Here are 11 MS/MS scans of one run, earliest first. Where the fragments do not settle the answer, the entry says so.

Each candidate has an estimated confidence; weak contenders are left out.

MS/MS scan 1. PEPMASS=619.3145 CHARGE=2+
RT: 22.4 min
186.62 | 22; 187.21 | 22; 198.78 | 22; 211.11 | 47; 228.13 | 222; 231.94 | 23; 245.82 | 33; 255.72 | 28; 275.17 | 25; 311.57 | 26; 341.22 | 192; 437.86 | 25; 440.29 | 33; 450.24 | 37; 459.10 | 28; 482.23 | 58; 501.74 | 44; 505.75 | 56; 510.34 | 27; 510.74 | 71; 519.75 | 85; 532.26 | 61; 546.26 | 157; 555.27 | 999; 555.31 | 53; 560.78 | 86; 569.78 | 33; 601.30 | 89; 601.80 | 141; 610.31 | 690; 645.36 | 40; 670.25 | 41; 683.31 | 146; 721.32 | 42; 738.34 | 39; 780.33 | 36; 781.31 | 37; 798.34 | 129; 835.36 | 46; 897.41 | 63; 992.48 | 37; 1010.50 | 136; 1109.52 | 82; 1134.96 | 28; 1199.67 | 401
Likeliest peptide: VQLVDQNKGAK with a calcium ion in place of two protons (+37.947 Da); the site is not settled
Probability: 90%
Also possible: none close
Measured neutral mass: 1236.614 Da
Ion assignments:
211.11 b2-NH3
228.13 b2
275.17 y3
341.22 b3
440.29 b4
482.23 b8^2
501.74 b9-H2O^2
505.75 y9^2
510.74 b9^2
546.26 b10^2
560.78 y10-H2O^2
569.78 y10^2
610.31 precursor-H2O^2
645.36 y6
721.32 b6
780.33 y7-H2O
781.31 y7-NH3
798.34 y7
835.36 b7
897.41 y8
992.48 y9-H2O
1010.50 y9

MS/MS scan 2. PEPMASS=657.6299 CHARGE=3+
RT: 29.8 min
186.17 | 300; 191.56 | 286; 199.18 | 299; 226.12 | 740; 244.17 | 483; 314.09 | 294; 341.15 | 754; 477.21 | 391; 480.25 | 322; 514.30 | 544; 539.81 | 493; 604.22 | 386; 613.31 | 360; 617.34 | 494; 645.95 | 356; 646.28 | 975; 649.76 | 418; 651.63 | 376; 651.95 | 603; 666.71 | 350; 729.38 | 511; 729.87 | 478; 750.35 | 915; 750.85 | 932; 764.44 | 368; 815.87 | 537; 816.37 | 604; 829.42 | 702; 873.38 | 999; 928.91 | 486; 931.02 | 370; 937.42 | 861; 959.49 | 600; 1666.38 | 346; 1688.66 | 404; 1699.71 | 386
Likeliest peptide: PQDMPPPGGYEAVQYKR + a calcium ion in place of two protons (+37.947 Da) (site open)
Probability: 40%
Also possible: none close
Measured neutral mass: 1969.868 Da
Ion assignments:
226.12 b2
341.15 b3
651.63 precursor-H2O^3
651.95 precursor-NH3^3
750.35 y13^2
750.85 y13^2 M+1
764.44 y6
815.87 y14^2
816.37 y14^2 M+1
873.38 y15^2
928.91 y16-NH3^2
937.42 y16^2

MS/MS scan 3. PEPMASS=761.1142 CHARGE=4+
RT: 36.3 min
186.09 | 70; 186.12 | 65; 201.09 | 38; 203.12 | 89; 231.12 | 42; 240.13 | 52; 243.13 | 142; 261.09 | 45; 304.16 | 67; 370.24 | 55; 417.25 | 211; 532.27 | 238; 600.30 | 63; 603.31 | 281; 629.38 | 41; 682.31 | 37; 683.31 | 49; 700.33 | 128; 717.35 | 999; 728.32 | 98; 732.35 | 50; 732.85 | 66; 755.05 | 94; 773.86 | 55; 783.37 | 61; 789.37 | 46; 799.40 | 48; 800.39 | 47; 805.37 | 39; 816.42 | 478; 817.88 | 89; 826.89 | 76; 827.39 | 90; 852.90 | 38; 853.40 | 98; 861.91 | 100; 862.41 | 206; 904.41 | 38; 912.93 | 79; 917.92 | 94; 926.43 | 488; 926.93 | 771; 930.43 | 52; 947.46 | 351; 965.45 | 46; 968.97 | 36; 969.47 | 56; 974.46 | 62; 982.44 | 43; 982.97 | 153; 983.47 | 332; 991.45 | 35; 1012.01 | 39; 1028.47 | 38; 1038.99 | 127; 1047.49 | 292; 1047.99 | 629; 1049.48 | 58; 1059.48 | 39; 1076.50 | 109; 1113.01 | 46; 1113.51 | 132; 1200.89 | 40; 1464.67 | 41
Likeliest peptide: LGKADDAENQQGHVTSAELEMVNADLER isolated at M+1
Probability: 98%
Also possible: none close
Calculated mass: 3039.4204 Da; Measured neutral mass: 3040.428 Da (M+1 peak)
Ion assignments:
186.09 internal-QG
186.12 internal-GK
201.09 internal-AE
203.12 internal-MV-CO
231.12 internal-MV
243.13 internal-EL
261.09 internal-EM
304.16 y2
370.24 b4
417.25 y3
532.27 y4
600.30 b6
603.31 y5
700.33 y6-NH3
717.35 y6
732.35 b14^2
732.85 b14^2 M+1
773.86 b15-H2O^2
789.37 y14^2
799.40 y7-NH3
816.42 y7
852.90 b17-H2O^2
853.40 b17-NH3^2
861.91 b17^2
862.41 b17^2 M+1
917.92 b18-NH3^2
926.43 b18^2
926.93 b18^2 M+1
930.43 y8-NH3
947.46 y8
974.46 b19-NH3^2
982.97 b19^2
983.47 b19^2 M+1
1047.49 b20^2
1047.99 b20^2 M+1
1059.48 y9-NH3
1076.50 y9
1113.01 b21^2
1113.51 b21^2 M+1

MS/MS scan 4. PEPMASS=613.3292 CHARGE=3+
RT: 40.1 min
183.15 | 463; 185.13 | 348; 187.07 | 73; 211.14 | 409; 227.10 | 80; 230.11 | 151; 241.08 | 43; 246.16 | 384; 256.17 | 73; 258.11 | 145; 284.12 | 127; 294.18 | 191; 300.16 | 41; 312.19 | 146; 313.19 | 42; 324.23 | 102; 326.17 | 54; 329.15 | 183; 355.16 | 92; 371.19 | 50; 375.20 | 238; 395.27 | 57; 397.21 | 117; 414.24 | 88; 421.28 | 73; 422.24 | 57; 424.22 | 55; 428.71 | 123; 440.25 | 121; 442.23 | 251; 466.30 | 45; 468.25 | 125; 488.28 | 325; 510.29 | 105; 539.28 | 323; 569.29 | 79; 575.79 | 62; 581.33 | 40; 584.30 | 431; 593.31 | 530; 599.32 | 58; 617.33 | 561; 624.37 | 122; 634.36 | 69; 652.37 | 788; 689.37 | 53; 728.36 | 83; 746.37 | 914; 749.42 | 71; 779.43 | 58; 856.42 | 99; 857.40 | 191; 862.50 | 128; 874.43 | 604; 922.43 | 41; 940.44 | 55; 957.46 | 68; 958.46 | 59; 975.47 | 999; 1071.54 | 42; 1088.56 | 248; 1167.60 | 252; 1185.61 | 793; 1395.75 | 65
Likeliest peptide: IAAGEPLPLTQEEIEAR isolated at M+1
Probability: 99%
Also possible: none close
Calculated mass: 1835.9629 Da; Measured neutral mass: 1836.966 Da (M+1 peak)
Ion assignments:
183.15 internal-PL-CO
185.13 b2
187.07 internal-GE
211.14 internal-PL
227.10 internal-EP
230.11 internal-TQ
246.16 y2
256.17 b3
258.11 internal-QE
284.12 internal-GEP
294.18 internal-PLT-H2O
312.19 internal-PLT
313.19 b4
324.23 internal-LPL
329.15 internal-AAGE
355.16 internal-AGEP
375.20 y3
397.21 internal-GEPL
414.24 a5
421.28 internal-PLPL
424.22 b5-H2O
428.71 y7-H2O^2
440.25 internal-PLTQ
442.23 b5
488.28 y4
539.28 b6
569.29 internal-PLTQE
584.30 y10-H2O^2
593.31 y10^2
599.32 y5-H2O
617.33 y5
624.37 a7
634.36 b7-H2O
652.37 b7
689.37 y12-H2O^2
728.36 y6-H2O
746.37 y6
749.42 b8
856.42 y7-H2O
857.40 y7-NH3
862.50 b9
874.43 y7
957.46 y8-H2O
958.46 y8-NH3
975.47 y8
1071.54 y9-NH3
1088.56 y9
1167.60 y10-H2O
1185.61 y10
1395.75 y12

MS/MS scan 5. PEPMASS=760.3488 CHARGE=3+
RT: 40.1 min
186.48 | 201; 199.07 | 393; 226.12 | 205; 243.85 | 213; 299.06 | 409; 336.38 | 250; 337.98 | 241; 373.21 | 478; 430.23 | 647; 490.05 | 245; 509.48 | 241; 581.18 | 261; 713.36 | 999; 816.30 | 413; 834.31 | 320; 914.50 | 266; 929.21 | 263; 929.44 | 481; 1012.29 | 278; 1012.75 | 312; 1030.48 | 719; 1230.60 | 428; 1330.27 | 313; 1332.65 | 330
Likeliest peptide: QSC(+57.02)ENSAGLTSLTSEPWGPEK isolated at M+1
Probability: 90%
Also possible: none close
Calculated mass: 2277.0219 Da; Measured neutral mass: 2278.025 Da (M+1 peak)
Ion assignments:
199.07 b2-NH3
373.21 y3
430.23 y4
713.36 y6
816.30 b8-H2O
834.31 b8
929.44 y8
1030.48 y9
1230.60 y11

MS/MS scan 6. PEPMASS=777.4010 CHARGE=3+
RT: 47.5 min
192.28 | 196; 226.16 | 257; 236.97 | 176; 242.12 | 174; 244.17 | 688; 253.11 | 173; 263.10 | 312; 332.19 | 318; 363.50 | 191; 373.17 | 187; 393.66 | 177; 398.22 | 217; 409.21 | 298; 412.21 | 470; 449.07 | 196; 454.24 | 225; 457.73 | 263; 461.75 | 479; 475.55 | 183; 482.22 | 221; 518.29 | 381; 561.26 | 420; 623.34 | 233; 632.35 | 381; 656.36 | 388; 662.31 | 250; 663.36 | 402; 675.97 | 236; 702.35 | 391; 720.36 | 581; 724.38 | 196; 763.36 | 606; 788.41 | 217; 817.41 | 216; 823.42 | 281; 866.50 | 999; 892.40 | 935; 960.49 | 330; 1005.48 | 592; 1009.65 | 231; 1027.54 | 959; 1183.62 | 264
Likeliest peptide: FDTDKLPPILNALETTNN(+0.98)GQK
Probability: 90%
Also possible: FDTDKLPPILNALETTN(+0.98)NGQK 10%
These differ only in where the modification sits.
Calculated mass: 2329.1802 Da; Measured neutral mass: 2329.181 Da
Ion assignments for the leading candidate:
263.10 b2
332.19 y3
373.17 y7-H2O^2
409.21 b7^2
457.73 b8^2
561.26 y5
662.31 y6
663.36 b12^2
702.35 b6-H2O
720.36 b6
763.36 y7
817.41 b7
892.40 y8
1005.48 y9
1027.54 b9

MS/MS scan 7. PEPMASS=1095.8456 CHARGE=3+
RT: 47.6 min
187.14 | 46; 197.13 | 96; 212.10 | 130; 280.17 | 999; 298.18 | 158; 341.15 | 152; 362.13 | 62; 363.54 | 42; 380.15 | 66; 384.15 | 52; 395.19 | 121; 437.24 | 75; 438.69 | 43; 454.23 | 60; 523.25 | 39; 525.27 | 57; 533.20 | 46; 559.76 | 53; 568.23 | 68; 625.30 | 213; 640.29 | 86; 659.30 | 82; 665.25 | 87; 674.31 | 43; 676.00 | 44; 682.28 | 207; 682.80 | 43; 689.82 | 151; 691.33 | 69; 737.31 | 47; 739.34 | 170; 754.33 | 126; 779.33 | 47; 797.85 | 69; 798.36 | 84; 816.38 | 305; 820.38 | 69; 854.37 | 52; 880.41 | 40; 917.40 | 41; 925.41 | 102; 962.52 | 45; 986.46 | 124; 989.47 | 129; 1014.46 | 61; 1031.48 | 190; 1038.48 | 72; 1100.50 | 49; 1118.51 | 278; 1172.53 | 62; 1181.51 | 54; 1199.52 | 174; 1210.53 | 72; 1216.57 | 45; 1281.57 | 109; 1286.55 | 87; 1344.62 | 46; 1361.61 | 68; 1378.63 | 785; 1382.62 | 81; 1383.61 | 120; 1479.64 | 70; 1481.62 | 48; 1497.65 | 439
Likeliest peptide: NPSPGDNPPLEYTDPVTIPAGDIADNPYW(+31.99)K
Probability: 80%
Also possible: PNSPGDNPPLEYTDPVTIPAGDIADNPYW(+31.99)K 5%
These differ by one swap of neighbours.
Measured neutral mass: 3284.515 Da
Ion assignments for the leading candidate:
197.13 internal-PV
212.10 b2
280.17 internal-PVT-H2O
298.18 internal-PVT
341.15 internal-PAGD
362.13 internal-YTD-H2O
380.15 internal-YTD
384.15 internal-PGDN
437.24 internal-PPLE
454.23 internal-PAGDI
525.27 internal-PAGDIA
568.23 b6
625.30 y4
665.25 b7-NH3
682.28 b7
689.82 y12^2
739.34 y5
779.33 b8
854.37 y6
925.41 y7
989.47 b10
1038.48 y8
1100.50 b11-H2O
1118.51 b11
1210.53 y10
1281.57 b12
1361.61 y12-NH3
1378.63 y12
1382.62 b13
1383.61 b13 M+1
1479.64 b14-H2O
1497.65 b14

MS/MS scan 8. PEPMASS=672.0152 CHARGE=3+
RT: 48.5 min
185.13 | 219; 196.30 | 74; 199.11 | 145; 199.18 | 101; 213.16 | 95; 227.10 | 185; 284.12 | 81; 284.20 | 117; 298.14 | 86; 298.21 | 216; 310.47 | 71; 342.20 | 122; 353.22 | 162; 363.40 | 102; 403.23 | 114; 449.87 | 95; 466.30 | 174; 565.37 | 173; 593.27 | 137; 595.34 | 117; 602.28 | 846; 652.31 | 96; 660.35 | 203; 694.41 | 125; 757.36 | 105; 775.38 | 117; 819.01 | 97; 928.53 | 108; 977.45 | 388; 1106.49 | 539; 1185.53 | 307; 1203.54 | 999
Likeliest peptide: LALVESVVPEGYD(-18.01)AWVER
Probability: 35%
Also possible: none close
Measured neutral mass: 2013.024 Da
Ion assignments:
185.13 b2
199.11 internal-PE-CO
213.16 internal-LV
227.10 internal-PE
284.12 internal-PEG
284.20 internal-ALV
298.21 b3
342.20 internal-LVE
403.23 y3
593.27 y10-H2O^2
595.34 b6-H2O
602.28 y10^2
660.35 y5
694.41 b7-H2O
757.36 y6
977.45 y8
1106.49 y9
1185.53 y10-H2O
1203.54 y10

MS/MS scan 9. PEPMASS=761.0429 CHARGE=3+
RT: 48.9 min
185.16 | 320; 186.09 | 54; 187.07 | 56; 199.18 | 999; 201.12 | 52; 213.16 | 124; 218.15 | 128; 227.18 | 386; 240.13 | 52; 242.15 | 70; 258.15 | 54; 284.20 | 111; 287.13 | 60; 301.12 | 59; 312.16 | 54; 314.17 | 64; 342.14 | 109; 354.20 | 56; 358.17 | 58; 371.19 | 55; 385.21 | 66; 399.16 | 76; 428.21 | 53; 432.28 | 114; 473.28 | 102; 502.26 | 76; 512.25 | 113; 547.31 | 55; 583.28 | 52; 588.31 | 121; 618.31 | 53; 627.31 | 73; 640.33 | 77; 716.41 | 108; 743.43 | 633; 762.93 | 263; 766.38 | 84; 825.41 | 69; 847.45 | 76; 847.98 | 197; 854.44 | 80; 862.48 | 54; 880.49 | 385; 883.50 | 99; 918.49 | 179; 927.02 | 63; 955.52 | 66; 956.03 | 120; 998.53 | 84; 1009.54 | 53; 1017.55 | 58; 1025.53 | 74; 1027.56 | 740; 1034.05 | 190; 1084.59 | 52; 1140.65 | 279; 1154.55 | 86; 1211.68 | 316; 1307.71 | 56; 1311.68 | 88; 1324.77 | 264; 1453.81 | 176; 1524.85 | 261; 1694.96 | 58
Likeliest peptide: QGEIQNLADANVAAAVESAAAGGT(-18.01)A
Probability: 30%
Also possible: none close
Measured neutral mass: 2280.107 Da
Ion assignments:
186.09 b2
287.13 y4
358.17 y5
428.21 b4
766.38 b7-NH3
854.44 b8
1154.55 b11

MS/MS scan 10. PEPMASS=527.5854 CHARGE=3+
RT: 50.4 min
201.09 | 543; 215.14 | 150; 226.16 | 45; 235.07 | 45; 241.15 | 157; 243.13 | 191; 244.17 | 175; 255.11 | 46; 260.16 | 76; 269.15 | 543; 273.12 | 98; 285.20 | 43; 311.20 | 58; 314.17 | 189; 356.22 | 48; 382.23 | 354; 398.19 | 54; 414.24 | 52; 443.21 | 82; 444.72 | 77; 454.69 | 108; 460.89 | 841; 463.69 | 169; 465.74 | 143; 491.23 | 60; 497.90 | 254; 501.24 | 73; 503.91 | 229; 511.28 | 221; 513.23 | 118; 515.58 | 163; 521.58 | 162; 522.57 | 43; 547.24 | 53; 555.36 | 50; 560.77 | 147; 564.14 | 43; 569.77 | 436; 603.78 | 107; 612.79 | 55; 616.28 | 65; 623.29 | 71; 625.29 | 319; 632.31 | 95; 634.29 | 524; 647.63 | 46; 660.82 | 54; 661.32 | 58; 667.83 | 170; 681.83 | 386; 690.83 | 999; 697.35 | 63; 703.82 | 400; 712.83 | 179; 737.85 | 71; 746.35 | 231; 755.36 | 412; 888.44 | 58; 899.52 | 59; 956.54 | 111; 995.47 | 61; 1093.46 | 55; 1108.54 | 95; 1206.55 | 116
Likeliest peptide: not identified
Measured neutral mass: 1579.734 Da

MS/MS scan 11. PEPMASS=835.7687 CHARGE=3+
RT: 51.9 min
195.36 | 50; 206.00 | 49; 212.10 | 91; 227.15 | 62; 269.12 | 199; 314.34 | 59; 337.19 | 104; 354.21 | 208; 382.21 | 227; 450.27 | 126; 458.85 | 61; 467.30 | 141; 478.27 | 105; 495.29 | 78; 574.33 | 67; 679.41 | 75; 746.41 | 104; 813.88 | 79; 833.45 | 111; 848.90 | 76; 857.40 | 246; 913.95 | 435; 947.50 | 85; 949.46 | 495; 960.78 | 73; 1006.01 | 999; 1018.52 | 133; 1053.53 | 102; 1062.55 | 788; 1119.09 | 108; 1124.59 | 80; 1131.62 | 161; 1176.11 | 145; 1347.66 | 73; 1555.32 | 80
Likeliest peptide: GPNIILAISAADTDLANSTALQASR and a sodium ion in place of a proton (+21.982 Da), position not fixed by the fragments
Probability: 90%
Also possible: none close
Measured neutral mass: 2504.284 Da
Ion assignments:
212.10 internal-PN
269.12 b3
354.21 a4
382.21 b4
467.30 a5
478.27 b5-NH3
495.29 b5
574.33 y5
679.41 b7
746.41 y7
813.88 y16^2
833.45 y8
848.90 y17-NH3^2
857.40 y17^2
913.95 y18^2
947.50 y9
949.46 y19^2
1006.01 y20^2
1018.52 y10
1053.53 y21-H2O^2
1062.55 y21^2
1119.09 y22^2
1131.62 y11
1176.11 y23^2
1347.66 y13

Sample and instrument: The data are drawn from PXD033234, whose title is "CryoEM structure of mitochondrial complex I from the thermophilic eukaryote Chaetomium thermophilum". Species sampled: Thermochaetoides thermophila. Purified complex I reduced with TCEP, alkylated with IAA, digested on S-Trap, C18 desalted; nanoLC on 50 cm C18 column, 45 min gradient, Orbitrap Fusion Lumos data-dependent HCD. Conditions of this sample: material: purified mitochondrial complex I. The proteins were cleaved with trypsin. Peptides were fragmented with HCD and the spectra were recorded on Orbitrap Fusion Lumos.